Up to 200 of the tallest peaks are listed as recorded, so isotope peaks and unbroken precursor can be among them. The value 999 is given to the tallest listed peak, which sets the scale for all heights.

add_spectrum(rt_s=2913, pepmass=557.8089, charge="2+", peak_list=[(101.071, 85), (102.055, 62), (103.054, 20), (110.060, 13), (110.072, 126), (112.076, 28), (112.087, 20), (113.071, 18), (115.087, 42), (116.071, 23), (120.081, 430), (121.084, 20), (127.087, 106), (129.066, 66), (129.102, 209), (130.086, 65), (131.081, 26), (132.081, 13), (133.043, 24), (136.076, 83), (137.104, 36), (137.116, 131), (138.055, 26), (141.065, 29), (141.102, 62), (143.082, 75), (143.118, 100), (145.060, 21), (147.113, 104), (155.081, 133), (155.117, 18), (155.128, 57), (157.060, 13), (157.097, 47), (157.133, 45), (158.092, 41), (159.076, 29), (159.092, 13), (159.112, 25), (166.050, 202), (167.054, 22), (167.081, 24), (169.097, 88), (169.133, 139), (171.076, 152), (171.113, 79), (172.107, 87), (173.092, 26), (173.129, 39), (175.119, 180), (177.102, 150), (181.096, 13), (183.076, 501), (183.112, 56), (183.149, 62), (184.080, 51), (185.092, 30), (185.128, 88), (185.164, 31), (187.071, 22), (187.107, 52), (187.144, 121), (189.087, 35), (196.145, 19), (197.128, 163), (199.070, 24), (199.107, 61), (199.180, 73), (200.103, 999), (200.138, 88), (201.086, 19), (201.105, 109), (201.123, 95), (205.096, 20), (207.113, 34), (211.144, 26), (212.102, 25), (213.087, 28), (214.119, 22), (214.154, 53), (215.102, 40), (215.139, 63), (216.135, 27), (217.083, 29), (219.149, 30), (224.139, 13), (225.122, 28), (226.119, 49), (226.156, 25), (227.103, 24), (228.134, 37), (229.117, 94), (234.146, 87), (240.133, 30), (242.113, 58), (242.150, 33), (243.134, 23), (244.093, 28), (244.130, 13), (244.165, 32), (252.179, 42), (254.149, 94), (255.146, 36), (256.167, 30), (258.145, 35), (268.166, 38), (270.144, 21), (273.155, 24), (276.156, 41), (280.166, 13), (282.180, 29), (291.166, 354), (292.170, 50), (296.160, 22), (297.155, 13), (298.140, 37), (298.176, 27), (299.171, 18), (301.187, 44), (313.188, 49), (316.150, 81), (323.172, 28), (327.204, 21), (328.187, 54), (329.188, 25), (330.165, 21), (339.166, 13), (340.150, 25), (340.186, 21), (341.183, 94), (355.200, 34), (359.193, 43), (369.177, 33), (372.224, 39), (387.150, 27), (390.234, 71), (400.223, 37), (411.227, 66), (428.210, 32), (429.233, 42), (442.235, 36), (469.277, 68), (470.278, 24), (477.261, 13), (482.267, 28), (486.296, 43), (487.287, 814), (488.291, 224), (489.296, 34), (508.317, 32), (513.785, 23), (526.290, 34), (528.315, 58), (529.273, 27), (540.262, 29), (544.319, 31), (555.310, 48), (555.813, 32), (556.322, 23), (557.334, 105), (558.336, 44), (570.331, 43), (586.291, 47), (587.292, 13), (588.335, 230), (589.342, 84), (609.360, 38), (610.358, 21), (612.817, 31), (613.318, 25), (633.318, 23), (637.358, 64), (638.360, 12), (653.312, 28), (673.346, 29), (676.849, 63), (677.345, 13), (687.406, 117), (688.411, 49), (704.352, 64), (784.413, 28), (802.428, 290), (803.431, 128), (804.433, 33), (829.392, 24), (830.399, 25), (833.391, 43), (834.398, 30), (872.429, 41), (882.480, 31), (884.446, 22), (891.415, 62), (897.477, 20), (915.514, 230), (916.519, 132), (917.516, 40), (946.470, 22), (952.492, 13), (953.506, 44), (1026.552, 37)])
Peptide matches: {"(+43.01)-RIDVTPVGSK": "90%"}
Modified residues: carbamylation on the N-terminus | Elemental formula: C47H83N15O16 | Monoisotopic mass: 1113.6142 Da | Error: -9.8 ppm | Explained intensity: 31% | Bonds covered: 9 of 9 | Taxon: Homo sapiens | Precursor neutral mass: 1113.603 Da | Residues whose order the peaks leave open: none
Labelled peaks: 112.087 imm R-NH3, 129.102 y1-H2O+, 130.086 y1-NH3+, 147.113 y1+, 216.135 y2-H2O+, 226.119 int. VGS-H2O, 234.146 y2+, 244.130 int. VGS, 254.149 int. PVG, 273.155 y3-H2O+, 280.166 int. VTP-H2O, 291.166 y3+, 292.170 y3+ isotope, 298.140 int. DVT-H2O, 298.176 int. VTP, 316.150 int. DVT, 328.187 int. IDV, 329.188 int. IDV isotope, 341.183 int. PVGS, 355.200 int. TPVG, 372.224 y4-H2O+, 390.234 y4+, 429.233 int. IDVT, 469.277 y5-H2O+, 470.278 y5-H2O+ isotope, 487.287 y5+, 488.291 y5+ isotope, 489.296 y5+ 2nd isotope, 588.335 y6+, 589.342 y6+ isotope, 687.406 y7+, 688.411 y7+ isotope, 784.413 y8-H2O+, 802.428 y8+, 803.431 y8+ isotope, 804.433 y8+ 2nd isotope, 915.514 y9+, 916.519 y9+ isotope, 917.516 y9+ 2nd isotope

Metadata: In terms of species, the sample is from Homo sapiens. The sample: material: breast tumour tissue (FFPE) spiked with super-SILAC mix. Fragmentation was done with HCD.